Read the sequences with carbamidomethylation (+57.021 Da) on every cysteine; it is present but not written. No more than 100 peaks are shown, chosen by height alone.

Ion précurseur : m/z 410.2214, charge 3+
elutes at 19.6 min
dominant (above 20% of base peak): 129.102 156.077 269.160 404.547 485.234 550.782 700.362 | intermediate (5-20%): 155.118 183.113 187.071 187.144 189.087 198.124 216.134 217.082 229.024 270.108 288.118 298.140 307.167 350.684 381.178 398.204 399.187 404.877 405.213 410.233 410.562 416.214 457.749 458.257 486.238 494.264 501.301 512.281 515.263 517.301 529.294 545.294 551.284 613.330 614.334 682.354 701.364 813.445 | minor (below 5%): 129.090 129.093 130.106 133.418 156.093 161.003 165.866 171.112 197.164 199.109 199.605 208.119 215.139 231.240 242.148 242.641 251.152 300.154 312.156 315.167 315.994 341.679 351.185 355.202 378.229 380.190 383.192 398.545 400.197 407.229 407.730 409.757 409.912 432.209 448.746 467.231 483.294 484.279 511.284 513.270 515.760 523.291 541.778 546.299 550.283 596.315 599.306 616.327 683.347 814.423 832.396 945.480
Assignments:
| m/z | ion |
|---|---|
| 156.08 | y1 |
| 183.11 | b2-NH3 |
| 187.07 | AD internal |
| 187.14 | TI-CO internal |
| 189.09 | DT-CO internal |
| 198.12 | SK-H2O internal |
| 199.61 | y3²⁺ |
| 215.14 | TI internal |
| 216.13 | SK internal |
| 217.08 | DT internal |
| 251.15 | y2-H2O |
| 269.16 | y2 |
| 270.11 | ADT-H2O internal |
| 288.12 | ADT internal |
| 298.14 | b3-NH3 |
| 300.15 | b6-NH3²⁺ |
| 307.17 | y5²⁺ |
| 315.17 | b3 |
| 341.68 | y6-H2O²⁺ |
| 350.68 | y6²⁺ |
| 351.19 | y6²⁺ 13C |
| 380.19 | y3-H2O |
| 398.20 | y3 |
| 399.19 | b4-NH3 |
| 404.55 | p-NH3³⁺ |
| 404.88 | p-NH3³⁺ 13C |
| 405.21 | p-NH3³⁺ 13C2 |
| 407.23 | y7²⁺ |
| 407.73 | y7²⁺ 13C |
| 416.21 | b4 |
| 432.21 | SKSE internal |
| 448.75 | y8-H2O²⁺ |
| 457.75 | y8²⁺ |
| 458.26 | KSEL internal |
| 485.23 | y4 |
| 486.24 | y4 13C |
| 501.30 | a5 |
| 511.28 | b5-H2O |
| 515.26 | y9²⁺ |
| 515.76 | y9²⁺ 13C |
| 529.29 | b5 |
| 541.78 | y10-H2O²⁺ |
| 550.78 | y10²⁺ |
| 551.28 | y10²⁺ 13C |
| 599.31 | b6-NH3 |
| 613.33 | y5 |
| 614.33 | y5 13C |
| 616.33 | b6 |
| 682.35 | y6-H2O |
| 700.36 | y6 |
| 701.36 | y6 13C |
| 813.45 | y7 |
| 814.42 | b8-NH3 |
Likeliest peptide: KADTISKSELH 99%
Theoretical neutral mass: 1227.6459 Da | Mass error: -2.9 ppm | Cleavages seen: 10 of 10 | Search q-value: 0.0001 | Protein: Septin-8 (SEPTIN8, Q92599) | Residues: 187-197 | Organism: Homo sapiens | Order not shown by the fragments: none

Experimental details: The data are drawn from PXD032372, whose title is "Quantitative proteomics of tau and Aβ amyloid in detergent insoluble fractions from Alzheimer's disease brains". Derived from Homo sapiens. Sample conditions: material: frontal cortex; clinical group: Alzheimer's disease. The peptides result from digestion with Lys-N. Instrument: Orbitrap Eclipse, HCD.